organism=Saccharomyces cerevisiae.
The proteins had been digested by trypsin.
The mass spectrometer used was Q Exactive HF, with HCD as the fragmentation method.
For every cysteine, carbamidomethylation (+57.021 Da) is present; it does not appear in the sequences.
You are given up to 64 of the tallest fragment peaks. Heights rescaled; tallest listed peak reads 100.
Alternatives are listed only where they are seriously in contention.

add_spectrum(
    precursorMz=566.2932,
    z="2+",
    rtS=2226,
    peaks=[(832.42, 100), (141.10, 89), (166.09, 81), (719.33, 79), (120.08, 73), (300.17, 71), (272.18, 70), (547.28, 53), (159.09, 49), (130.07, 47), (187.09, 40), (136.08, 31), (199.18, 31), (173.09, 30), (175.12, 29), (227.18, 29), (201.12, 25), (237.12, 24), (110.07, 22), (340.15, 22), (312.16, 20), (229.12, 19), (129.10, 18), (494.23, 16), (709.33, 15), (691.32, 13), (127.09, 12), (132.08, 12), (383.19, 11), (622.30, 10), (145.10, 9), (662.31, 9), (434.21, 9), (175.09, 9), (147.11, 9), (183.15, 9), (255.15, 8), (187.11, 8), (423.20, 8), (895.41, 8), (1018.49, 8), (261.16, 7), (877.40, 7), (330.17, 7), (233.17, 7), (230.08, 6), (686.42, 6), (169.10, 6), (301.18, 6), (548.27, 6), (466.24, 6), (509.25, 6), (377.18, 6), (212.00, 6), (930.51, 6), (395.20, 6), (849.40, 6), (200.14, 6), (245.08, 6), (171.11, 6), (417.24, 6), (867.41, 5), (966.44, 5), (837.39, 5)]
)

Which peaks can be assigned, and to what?
immonium W at 159.09 | y1 at 175.12 | internal GDG at 230.08 | a2 at 272.18 | b2 at 300.17 | y3 at 377.18 | y5 at 547.28 | y6 at 662.31 | y7 at 719.33 | y8 at 832.42 | y9 at 1018.49

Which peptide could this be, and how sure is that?
LWIGDGLSDR
ID confidence: 99%

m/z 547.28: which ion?
Ion y5 is the peak at m/z 547.28: the last 5 residues (GLSDR), charge 1+.

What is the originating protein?
V-type proton ATPase catalytic subunit A (VMA1, P17255), residues 497 to 506.

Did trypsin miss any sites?
It has none.